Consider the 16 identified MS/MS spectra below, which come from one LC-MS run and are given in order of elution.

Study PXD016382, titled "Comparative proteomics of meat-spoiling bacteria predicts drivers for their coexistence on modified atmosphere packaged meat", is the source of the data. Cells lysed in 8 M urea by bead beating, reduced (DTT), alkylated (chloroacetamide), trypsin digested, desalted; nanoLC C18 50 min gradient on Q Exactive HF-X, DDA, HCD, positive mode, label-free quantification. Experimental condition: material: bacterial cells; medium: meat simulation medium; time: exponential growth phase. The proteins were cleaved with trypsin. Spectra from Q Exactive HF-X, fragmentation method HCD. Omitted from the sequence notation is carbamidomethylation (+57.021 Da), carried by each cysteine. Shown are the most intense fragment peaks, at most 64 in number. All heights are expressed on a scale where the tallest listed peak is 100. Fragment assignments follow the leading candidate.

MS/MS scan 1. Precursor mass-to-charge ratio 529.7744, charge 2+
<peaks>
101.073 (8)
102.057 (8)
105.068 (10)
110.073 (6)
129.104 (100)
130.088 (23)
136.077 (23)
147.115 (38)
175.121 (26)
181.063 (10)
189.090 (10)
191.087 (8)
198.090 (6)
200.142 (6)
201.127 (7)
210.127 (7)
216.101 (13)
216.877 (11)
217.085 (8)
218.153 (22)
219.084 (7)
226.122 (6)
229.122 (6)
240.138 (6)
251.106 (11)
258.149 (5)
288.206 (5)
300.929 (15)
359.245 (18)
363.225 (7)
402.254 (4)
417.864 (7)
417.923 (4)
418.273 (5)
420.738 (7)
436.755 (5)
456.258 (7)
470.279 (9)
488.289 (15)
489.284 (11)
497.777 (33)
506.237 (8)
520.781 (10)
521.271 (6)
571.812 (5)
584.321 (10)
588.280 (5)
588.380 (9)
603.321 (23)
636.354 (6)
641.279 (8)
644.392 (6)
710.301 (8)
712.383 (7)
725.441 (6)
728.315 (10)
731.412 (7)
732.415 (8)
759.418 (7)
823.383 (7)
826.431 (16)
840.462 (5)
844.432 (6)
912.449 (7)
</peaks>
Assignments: y1 = 147.115; y2 = 218.153; y4 = 418.273; y6 = 588.380; y7 = 725.441; y7++ = 363.225; y8 = 840.462; y8++ = 420.738; y9++ = 456.258; b2 = 219.084; b6 = 641.279; b7 = 728.315; y1-H2O = 129.104; y1-NH3 = 130.088; y2-H2O = 200.142; y2-NH3 = 201.127; b7-H2O = 710.301; b8-H2O = 823.383; a2 = 191.087; precursor-CH4SO++ = 497.777; internal AVS-H2O = 240.138; internal AVS = 258.149; imm(H) = 110.073
Possible identities:
  M[+15.9949]ADHAVSIAK (near certain, 99%)
Mass error: +11.0 ppm
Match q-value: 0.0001

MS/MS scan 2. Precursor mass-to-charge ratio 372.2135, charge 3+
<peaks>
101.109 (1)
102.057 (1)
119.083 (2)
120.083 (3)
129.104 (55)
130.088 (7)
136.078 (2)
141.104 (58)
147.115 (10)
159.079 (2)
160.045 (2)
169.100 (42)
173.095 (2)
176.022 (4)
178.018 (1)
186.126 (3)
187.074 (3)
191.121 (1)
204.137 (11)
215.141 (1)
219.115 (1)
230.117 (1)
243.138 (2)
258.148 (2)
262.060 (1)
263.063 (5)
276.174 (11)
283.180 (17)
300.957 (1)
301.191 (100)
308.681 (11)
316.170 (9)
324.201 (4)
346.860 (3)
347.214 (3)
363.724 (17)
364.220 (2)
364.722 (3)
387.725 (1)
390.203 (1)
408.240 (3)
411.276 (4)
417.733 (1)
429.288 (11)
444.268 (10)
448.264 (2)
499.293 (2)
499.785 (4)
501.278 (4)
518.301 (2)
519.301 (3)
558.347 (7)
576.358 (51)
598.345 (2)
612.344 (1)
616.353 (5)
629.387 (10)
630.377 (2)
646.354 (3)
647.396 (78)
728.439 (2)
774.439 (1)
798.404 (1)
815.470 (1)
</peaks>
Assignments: y1 = 147.115; y2 = 204.137; y4 = 390.203; y5 = 518.301; y7 = 728.439; y7++ = 364.722; y8 = 815.470; y8++ = 408.240; y10++ = 501.278; y1-H2O = 129.104; y1-NH3 = 130.088; y2-H2O = 186.126; imm(K) = 101.109; imm(E) = 102.057
Possible identities:
  IGESPIKADGK (very likely, 90%)
Mass error: +14.0 ppm
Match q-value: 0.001

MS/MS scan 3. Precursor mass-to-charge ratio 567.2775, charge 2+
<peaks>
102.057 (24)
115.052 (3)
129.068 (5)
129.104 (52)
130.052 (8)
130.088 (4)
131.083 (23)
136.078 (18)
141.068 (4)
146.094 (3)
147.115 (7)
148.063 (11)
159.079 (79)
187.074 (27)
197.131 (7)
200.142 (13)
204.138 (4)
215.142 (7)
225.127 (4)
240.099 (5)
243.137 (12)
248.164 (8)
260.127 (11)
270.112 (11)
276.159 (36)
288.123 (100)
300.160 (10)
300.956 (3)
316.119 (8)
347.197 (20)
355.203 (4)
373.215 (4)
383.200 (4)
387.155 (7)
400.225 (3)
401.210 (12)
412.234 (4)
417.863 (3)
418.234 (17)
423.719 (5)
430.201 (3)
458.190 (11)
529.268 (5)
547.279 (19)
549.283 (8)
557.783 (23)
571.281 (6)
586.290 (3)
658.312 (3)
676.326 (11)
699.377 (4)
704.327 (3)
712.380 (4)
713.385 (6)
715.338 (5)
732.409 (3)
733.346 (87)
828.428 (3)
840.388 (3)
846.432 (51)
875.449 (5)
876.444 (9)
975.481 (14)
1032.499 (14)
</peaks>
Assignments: y1 = 148.063; y2 = 276.159; y3 = 347.197; y4 = 418.234; y5 = 547.279; y6 = 676.326; y7 = 733.346; y8 = 846.432; y8++ = 423.719; y9 = 975.481; y10 = 1032.499; b2 = 159.079; b3 = 288.123; b4 = 401.210; y1-H2O = 130.052; y4-H2O = 400.225; y5-H2O = 529.268; y6-H2O = 658.312; y7-H2O = 715.338; y8-H2O = 828.428; b2-H2O = 141.068; b3-H2O = 270.112; b4-H2O = 383.200; b9-H2O = 840.388; a2 = 131.083; a3 = 260.127; a4 = 373.215; internal GE = 187.074; internal AK = 200.142; internal EL-CO = 215.142; internal EL-H2O = 225.127; internal EL = 243.137; internal GEL = 300.160; internal GEE = 316.119; internal GEEA = 387.155; imm(E) = 102.057
Possible identities:
  TGELGEEAAKE (near certain, 99%)
Mass error: +13.8 ppm
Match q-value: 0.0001

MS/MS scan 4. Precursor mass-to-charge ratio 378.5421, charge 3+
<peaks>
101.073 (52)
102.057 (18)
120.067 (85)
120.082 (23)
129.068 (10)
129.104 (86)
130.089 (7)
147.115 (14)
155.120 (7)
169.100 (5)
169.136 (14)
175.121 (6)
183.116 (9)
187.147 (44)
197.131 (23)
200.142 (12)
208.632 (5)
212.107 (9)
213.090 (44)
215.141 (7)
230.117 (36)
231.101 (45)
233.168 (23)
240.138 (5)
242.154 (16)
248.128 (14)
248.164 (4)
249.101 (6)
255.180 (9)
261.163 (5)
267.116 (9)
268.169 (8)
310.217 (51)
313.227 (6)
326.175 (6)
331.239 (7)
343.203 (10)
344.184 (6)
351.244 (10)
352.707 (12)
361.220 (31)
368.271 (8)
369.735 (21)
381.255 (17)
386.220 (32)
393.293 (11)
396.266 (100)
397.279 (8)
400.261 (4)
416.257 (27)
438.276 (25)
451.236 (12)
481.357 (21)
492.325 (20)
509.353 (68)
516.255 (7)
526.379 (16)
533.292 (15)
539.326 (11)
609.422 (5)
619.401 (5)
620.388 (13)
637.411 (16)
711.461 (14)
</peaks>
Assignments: y1 = 175.121; y3 = 386.220; y4 = 533.292; b2 = 215.141; b3 = 344.184; y7-H2O++ = 451.236; b2-H2O = 197.131; b3-H2O = 326.175; a2 = 187.147; imm(E) = 102.057; imm(F) = 120.082
Possible identities:
  TIEEKFPNR (very likely, 90%)
Mass error: +14.8 ppm
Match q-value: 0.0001

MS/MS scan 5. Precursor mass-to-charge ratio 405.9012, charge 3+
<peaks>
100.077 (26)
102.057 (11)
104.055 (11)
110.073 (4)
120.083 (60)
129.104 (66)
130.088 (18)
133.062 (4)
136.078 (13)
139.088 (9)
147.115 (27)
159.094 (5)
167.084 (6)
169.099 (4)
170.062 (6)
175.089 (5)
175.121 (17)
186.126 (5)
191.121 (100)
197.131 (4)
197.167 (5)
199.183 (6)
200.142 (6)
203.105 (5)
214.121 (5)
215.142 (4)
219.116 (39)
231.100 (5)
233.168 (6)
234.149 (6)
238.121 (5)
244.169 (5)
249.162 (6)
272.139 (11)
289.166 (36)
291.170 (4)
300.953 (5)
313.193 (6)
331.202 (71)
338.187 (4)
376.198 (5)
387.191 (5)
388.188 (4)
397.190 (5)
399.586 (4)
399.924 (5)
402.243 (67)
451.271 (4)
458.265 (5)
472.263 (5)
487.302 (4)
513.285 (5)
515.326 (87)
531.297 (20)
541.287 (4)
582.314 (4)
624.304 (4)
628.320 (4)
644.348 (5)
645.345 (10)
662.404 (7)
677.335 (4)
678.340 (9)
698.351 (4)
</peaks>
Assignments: y1 = 175.121; y2 = 289.166; y4 = 531.297; y5 = 645.345; b4 = 458.265; y2-NH3 = 272.139; y4-H2O = 513.285; y5-NH3 = 628.320; imm(E) = 102.057
Possible identities:
  VKTELNELNR (near certain, 99%)
Mass error: +16.3 ppm
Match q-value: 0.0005

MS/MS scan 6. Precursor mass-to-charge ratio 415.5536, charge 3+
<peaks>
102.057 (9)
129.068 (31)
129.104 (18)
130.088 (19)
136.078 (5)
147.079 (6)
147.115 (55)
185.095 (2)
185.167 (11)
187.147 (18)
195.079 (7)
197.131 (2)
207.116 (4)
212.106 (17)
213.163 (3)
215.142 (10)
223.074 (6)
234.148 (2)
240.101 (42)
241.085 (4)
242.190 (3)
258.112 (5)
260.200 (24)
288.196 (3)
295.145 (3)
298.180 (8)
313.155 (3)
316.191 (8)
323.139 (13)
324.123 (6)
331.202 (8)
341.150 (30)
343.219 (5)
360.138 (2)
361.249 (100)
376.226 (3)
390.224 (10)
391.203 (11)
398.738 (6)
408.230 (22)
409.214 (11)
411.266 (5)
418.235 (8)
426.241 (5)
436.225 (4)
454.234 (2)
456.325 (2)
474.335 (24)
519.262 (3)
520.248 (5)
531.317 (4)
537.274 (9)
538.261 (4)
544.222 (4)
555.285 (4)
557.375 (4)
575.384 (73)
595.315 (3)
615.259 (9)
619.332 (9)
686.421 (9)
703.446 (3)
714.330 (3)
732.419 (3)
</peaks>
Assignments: y1 = 147.115; y2 = 234.148; y3 = 331.202; y4 = 418.235; y5 = 531.317; b5 = 544.222; b6 = 615.259; b7 = 714.330; y1-H2O = 129.104; y1-NH3 = 130.088; imm(Y) = 136.078
Possible identities:
  DGHYAAVISPSK (near certain, 99%)
Mass error: +15.5 ppm
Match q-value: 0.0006

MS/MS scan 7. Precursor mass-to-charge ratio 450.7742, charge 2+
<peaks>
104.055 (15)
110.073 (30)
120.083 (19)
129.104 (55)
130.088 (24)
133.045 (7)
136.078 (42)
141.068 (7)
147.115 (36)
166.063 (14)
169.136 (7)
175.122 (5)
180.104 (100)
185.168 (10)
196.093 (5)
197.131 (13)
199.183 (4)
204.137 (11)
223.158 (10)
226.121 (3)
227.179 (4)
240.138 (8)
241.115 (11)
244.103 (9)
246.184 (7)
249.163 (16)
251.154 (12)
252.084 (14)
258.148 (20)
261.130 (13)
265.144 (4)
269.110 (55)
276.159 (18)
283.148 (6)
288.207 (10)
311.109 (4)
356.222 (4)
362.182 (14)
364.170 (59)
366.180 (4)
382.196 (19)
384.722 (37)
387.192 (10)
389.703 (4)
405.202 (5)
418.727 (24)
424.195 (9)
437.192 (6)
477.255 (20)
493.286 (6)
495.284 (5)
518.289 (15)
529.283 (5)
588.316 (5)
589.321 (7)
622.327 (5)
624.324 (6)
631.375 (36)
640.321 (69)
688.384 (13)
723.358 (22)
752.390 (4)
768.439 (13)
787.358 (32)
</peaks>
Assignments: y1 = 147.115; b2 = 251.154; b3 = 366.180; b4++ = 240.138; y1-NH3 = 130.088; a2 = 223.158; imm(H) = 110.073; imm(F) = 120.083
Possible identities:
  HIDLFKK (very likely, 90%)
Mass error: +12.2 ppm
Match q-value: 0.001

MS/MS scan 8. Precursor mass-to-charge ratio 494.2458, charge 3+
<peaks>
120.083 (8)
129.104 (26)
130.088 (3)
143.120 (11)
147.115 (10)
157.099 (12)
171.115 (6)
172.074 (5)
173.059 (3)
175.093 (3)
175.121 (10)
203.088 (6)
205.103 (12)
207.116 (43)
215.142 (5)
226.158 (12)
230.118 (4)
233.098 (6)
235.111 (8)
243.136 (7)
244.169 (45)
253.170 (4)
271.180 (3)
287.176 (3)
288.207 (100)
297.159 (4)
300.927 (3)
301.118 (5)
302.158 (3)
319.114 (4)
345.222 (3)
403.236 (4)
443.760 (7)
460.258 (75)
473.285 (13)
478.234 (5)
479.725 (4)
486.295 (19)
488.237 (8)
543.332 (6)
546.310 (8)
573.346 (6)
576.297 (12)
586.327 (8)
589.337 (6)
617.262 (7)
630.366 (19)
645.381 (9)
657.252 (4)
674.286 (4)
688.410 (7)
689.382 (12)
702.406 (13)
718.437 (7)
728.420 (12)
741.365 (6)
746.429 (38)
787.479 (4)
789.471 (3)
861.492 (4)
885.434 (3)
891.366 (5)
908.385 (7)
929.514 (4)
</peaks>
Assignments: y1 = 175.121; y2 = 288.207; y3 = 403.236; y4 = 460.258; y5 = 573.346; y5++ = 287.176; y6 = 630.366; b2 = 235.111; b4 = 478.234; b9 = 908.385; y2-NH3 = 271.180; b9-NH3 = 891.366; a2 = 207.116; precursor-H2O+++ = 488.237; internal GI-CO = 143.120; internal GI = 171.115; internal NG = 172.074; internal GD = 173.059; imm(F) = 120.083
Possible identities:
  SFKDSNGDGIGDLR (near certain, 99%)
Mass error: +13.6 ppm
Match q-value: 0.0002

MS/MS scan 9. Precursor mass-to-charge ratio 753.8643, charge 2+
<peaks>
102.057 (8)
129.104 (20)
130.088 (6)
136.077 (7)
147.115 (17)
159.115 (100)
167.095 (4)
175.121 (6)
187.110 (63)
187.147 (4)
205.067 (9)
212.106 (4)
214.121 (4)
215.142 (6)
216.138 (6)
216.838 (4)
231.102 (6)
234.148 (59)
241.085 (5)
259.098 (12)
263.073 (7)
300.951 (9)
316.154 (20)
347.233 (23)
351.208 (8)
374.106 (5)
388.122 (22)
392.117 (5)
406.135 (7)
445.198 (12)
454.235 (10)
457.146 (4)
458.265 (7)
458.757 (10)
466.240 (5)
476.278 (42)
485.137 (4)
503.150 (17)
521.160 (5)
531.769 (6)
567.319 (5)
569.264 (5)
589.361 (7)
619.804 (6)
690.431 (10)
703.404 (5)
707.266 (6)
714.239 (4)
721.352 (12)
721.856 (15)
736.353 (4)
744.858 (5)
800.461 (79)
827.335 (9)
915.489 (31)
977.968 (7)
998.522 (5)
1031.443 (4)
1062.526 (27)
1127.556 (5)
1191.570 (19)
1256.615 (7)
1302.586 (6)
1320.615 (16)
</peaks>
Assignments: y1 = 147.115; y2 = 234.148; y3 = 347.233; y4 = 476.278; y5 = 589.361; y6 = 703.404; y7 = 800.461; y8 = 915.489; y9 = 1062.526; y9++ = 531.769; y10 = 1191.570; y11 = 1320.615; b2 = 187.110; b3 = 316.154; b4 = 445.198; b6 = 707.266; b9 = 1031.443; y1-H2O = 129.104; y1-NH3 = 130.088; y2-H2O = 216.138; y4-H2O = 458.265; y9-CH4SO = 998.522; y11-CH4SO = 1256.615; a2 = 159.115; precursor-H2O++ = 744.858; internal PN = 212.106; internal EE-CO = 231.102; internal EE-H2O = 241.085; internal EE = 259.098; internal M[+15.9949]D = 263.073; internal EM[+15.9949]D-H2O = 374.106; internal EEM[+15.9949]-H2O = 388.122; internal EM[+15.9949]D = 392.117; internal EEM[+15.9949] = 406.135; internal PNIE = 454.235; internal EEM[+15.9949]D = 521.160; internal PNIEI = 567.319; imm(E) = 102.057
Possible identities:
  SVEEM[+15.9949]DPNIEISK (near certain, 99%)
Mass error: +14.7 ppm
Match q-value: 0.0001

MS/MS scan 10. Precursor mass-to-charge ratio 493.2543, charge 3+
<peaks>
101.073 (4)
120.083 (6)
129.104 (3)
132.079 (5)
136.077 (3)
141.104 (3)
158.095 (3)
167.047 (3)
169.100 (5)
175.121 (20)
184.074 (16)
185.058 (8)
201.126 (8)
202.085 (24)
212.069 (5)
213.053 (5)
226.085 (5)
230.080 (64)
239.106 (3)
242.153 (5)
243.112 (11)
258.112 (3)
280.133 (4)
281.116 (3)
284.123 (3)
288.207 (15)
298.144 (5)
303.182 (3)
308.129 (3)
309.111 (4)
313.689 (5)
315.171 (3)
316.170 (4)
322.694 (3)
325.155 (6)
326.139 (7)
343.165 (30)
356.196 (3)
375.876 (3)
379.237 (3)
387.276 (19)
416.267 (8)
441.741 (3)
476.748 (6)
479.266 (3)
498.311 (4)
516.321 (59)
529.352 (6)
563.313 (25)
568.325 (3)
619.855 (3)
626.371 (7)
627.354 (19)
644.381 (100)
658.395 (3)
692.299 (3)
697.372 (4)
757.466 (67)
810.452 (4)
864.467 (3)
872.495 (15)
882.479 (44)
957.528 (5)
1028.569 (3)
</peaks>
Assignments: y1 = 175.121; y2 = 303.182; y3 = 416.267; y4 = 529.352; y5 = 658.395; b6 = 692.299; y1-NH3 = 158.095; b5-H2O++ = 280.133; imm(Q) = 101.073; imm(F) = 120.083
Possible identities:
  KDDAFDQELLQR (very likely, 90%)
Mass error: +13.7 ppm
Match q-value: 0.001
Probably mixed in: NDLQEVLR, charge 2, m/z 493.77; its peaks: b2 = 230.080; y2 = 288.207; b3 = 343.165; y3 = 387.276; y4 = 516.321; y5 = 644.381; y6 = 757.466; y7 = 872.495

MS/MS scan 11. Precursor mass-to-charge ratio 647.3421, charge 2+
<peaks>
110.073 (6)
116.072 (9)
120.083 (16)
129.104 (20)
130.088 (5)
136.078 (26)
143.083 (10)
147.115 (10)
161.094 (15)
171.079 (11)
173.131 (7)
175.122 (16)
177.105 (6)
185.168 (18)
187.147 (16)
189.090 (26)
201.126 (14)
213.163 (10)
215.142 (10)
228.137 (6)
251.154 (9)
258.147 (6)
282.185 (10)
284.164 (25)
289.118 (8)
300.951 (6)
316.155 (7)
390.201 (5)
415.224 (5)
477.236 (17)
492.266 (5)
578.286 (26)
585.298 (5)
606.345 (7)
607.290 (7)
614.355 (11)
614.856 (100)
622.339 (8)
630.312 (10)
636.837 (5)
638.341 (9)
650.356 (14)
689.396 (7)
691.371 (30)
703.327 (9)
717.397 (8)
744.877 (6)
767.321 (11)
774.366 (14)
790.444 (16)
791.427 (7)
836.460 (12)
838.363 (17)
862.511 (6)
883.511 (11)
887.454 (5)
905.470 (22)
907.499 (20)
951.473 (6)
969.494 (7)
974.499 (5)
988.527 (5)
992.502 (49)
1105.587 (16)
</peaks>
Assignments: y1 = 147.115; y3 = 390.201; y4 = 477.236; y5 = 578.286; y6 = 691.371; y7 = 790.444; y8 = 905.470; y9 = 992.502; y10 = 1105.587; b2 = 189.090; y1-H2O = 129.104; y1-NH3 = 130.088; y2-H2O = 258.147; y8-H2O = 887.454; y9-H2O = 974.499; b2-H2O = 171.079; b3-H2O = 284.164; b6-H2O = 585.298; a2 = 161.094; internal LSD = 316.155; internal LSDV = 415.224
Possible identities:
  STLSDVLTSNEK (near certain, 99%)
Mass error: +18.3 ppm
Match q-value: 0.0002

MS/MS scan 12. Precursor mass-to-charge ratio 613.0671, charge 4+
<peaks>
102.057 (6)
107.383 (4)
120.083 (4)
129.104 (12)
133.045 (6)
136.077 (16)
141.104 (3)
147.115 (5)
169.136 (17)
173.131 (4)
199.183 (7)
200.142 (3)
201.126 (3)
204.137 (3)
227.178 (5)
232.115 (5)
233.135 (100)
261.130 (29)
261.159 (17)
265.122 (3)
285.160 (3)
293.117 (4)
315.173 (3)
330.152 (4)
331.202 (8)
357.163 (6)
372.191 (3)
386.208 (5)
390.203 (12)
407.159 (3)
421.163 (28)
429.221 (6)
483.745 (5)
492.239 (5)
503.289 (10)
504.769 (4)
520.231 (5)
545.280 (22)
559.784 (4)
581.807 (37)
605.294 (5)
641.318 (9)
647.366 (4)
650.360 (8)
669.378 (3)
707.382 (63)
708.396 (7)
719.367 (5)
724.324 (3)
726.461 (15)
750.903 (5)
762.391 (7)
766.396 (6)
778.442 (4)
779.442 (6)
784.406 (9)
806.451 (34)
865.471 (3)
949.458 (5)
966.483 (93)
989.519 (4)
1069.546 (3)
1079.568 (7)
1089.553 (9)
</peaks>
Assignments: y1 = 147.115; y3 = 331.202; y6 = 647.366; y7 = 762.391; y9 = 989.519; y10++ = 559.784; y11++ = 641.318; y13++ = 719.367; b2 = 227.178; b7 = 784.406; b10 = 1069.546; y1-H2O = 129.104; b7-H2O = 766.396; b8-H2O = 865.471; a2 = 199.183; imm(E) = 102.057; imm(F) = 120.083; imm(Y) = 136.077
Possible identities:
  LLHEFGSVEGVYENIDGMKPSK (very likely, 90%)
Mass error: +16.2 ppm
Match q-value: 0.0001

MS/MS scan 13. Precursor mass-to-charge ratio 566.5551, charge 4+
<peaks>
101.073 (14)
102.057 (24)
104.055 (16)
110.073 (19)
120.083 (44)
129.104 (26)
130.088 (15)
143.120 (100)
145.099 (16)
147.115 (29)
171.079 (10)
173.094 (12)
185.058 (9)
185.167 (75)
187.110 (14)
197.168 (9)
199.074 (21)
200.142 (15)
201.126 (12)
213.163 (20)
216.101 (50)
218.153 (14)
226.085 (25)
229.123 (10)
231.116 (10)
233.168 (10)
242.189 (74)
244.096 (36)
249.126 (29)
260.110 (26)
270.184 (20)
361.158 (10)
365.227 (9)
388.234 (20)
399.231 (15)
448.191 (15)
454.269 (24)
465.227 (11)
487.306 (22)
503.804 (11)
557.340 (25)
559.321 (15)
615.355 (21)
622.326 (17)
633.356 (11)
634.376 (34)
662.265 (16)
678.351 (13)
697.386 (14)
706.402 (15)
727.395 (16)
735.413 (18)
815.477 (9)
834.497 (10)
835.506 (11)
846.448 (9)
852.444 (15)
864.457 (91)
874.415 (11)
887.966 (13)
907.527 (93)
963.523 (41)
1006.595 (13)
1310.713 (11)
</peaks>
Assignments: y1 = 147.115; y2 = 218.153; y3 = 365.227; y6 = 706.402; y11 = 1310.713; y16++ = 852.444; y17++ = 887.966; b2 = 213.163; y1-H2O = 129.104; y1-NH3 = 130.088; y2-H2O = 200.142; y2-NH3 = 201.126; b8-H2O = 727.395; b9-H2O = 864.457; a2 = 185.167; imm(Q) = 101.073; imm(E) = 102.057; imm(M) = 104.055; imm(H) = 110.073; imm(F) = 120.083
Possible identities:
  LVEFAGAGHAPHIEQPMLFAK (very likely, 90%)
Mass error: +13.0 ppm
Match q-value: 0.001
Probably mixed in: M[+15.9949]RDENLSSLFVVNR, charge 3, m/z 565.96; its peaks: y3 = 388.234; y4 = 487.306; y5 = 634.376; b5 = 662.265; y7 = 834.497

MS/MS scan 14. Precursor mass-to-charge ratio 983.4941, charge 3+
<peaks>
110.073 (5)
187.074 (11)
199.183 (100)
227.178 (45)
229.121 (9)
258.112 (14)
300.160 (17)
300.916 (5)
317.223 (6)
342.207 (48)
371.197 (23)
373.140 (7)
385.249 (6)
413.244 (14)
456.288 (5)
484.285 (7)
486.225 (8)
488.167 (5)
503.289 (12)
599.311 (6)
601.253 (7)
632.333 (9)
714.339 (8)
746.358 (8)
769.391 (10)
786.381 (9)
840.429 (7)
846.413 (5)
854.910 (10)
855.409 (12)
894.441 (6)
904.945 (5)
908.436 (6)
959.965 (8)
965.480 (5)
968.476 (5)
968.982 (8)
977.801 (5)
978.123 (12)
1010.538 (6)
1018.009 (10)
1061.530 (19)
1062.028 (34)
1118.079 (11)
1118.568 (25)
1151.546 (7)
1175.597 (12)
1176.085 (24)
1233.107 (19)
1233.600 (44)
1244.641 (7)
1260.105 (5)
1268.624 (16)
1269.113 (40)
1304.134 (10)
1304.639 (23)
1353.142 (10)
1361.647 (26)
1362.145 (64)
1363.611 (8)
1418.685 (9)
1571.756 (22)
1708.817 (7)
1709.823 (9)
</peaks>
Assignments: y3 = 317.223; y5 = 503.289; y6 = 632.333; y7 = 769.391; y8 = 840.429; y10 = 1010.538; y12 = 1244.641; y15 = 1571.756; y15++ = 786.381; y16 = 1708.817; y16++ = 854.910; y18++ = 968.476; y19++ = 1018.009; y20++ = 1061.530; y21++ = 1118.079; y23++ = 1233.107; y24++ = 1268.624; y25++ = 1304.134; y26++ = 1361.647; b2 = 227.178; b3 = 342.207; b4 = 413.244; b5 = 484.285; b6 = 599.311; b7 = 714.339; y18-NH3++ = 959.965; y24-NH3++ = 1260.105; y26-NH3++ = 1353.142; a2 = 199.183; a4 = 385.249; a5 = 456.288; internal DA = 187.074; internal LD = 229.121; internal DAA = 258.112; internal LDA = 300.160; internal LDAA = 371.197; internal DAAD = 373.140; imm(H) = 110.073; y16++ iso1 = 855.409; y18++ iso1 = 968.982; y20++ iso1 = 1062.028; y23++ iso1 = 1233.600; y25++ iso1 = 1304.639; y26++ iso1 = 1362.145; y16 iso1 = 1709.823
Possible identities:
  ILDAADDLSVQVHPDDAYGLAHEGELGK (near certain, 99%)
Mass error: +13.7 ppm
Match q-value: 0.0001

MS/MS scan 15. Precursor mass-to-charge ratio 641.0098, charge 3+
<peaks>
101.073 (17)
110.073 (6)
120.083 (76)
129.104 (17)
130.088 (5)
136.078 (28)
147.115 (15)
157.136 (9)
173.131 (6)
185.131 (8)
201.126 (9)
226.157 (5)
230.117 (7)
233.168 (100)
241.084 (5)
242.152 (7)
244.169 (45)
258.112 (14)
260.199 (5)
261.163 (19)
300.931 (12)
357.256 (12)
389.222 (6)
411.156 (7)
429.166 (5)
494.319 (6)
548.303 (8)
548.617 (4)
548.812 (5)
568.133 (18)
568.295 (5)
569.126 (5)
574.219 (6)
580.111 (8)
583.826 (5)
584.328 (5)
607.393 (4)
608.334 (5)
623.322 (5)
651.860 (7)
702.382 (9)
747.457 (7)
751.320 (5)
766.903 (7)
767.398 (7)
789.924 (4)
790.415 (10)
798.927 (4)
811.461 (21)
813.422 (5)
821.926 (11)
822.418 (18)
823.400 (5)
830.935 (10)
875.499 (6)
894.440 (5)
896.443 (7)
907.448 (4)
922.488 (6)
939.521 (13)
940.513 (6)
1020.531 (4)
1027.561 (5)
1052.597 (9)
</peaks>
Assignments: y1 = 147.115; y2 = 244.169; y3 = 357.256; y4 = 494.319; y7 = 811.461; y8 = 939.521; y9 = 1052.597; y10++ = 608.334; y11++ = 651.860; y12++ = 702.382; y13++ = 766.903; y14++ = 830.935; b2 = 261.163; b3 = 389.222; y1-H2O = 129.104; y1-NH3 = 130.088; y2-H2O = 226.157; y7-CH4SO = 747.457; y8-NH3 = 922.488; y14-H2O++ = 821.926; y14-NH3++ = 822.418; a2 = 233.168; internal QE-CO = 230.117; internal IQ = 242.152; internal QE = 258.112; imm(Q) = 101.073; imm(H) = 110.073; imm(F) = 120.083; imm(Y) = 136.078; y13++ iso1 = 767.398
Possible identities:
  FIQETSYLQGM[+15.9949]LHLPK (near certain, 99%)
Mass error: +13.5 ppm
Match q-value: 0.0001

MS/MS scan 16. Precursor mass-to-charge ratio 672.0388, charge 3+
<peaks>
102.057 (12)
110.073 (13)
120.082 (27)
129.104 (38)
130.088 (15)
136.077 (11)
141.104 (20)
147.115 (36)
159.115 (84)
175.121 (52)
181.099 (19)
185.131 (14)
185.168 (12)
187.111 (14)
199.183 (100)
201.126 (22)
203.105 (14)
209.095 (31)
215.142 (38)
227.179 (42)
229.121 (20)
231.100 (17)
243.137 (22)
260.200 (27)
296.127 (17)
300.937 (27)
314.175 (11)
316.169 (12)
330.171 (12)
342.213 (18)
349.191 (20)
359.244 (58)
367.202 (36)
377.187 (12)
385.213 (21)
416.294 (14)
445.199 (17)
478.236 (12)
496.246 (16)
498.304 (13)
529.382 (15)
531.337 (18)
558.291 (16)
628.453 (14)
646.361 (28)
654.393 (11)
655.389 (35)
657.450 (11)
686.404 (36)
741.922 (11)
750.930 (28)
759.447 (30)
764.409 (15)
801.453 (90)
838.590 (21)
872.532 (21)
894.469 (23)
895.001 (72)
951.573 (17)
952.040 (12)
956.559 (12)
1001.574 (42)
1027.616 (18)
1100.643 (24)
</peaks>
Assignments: y1 = 147.115; y4 = 531.337; y5 = 646.361; y6 = 759.447; y7 = 872.532; y8 = 1001.574; y9 = 1100.643; y12++ = 686.404; y13++ = 750.930; y14++ = 801.453; y1-H2O = 129.104; y1-NH3 = 130.088; y13-H2O++ = 741.922; b2-H2O = 209.095; b3-H2O = 296.127; b5-H2O = 496.246; a1 = 102.057; internal VTE = 330.171; internal PSVT = 385.213
Possible identities:
  EPSVTEGTLVELIDQQKK (near certain, 99%)
Mass error: +15.7 ppm
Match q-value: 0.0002
Probably mixed in: ILTEEYEGKNPLVIGVLK, charge 3, m/z 672.40; its peaks: b2 = 227.179; y2 = 260.200; y4 = 416.294; y5 = 529.382; y6 = 628.453; y8 = 838.590